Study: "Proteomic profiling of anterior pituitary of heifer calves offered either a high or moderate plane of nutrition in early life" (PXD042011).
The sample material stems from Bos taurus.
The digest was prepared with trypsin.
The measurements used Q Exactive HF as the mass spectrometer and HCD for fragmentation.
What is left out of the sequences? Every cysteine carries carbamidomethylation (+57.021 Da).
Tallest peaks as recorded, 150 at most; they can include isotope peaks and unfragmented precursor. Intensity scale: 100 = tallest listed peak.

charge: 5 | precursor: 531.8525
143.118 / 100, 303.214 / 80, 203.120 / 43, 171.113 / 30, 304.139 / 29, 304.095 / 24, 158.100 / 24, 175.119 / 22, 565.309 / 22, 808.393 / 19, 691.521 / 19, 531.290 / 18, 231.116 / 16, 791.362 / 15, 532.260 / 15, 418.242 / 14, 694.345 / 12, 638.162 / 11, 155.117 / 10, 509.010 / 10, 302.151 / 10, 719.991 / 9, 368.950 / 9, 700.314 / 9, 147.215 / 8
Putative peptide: AVMVSHYIHDLSSEMFNEFDKR
Match probability: 90%
Formula: C117H175N31O36S2
Monoisotopic mass: 2654.2257 Da
Precursor mass error: +0.1 ppm
Bond coverage: 8 of 21
Neutral mass: 2654.226 Da
Interpreted peaks: 143.118 a_2 | 303.214 y_2 | 203.120 internal VM-CO | 171.113 b_2 | 175.119 y_1 | 565.309 y_4 | 808.393 y_6 | 231.116 internal VM | 791.362 y_6-NH3 | 418.242 y_3 | 694.345 y_5 | 302.151 b_3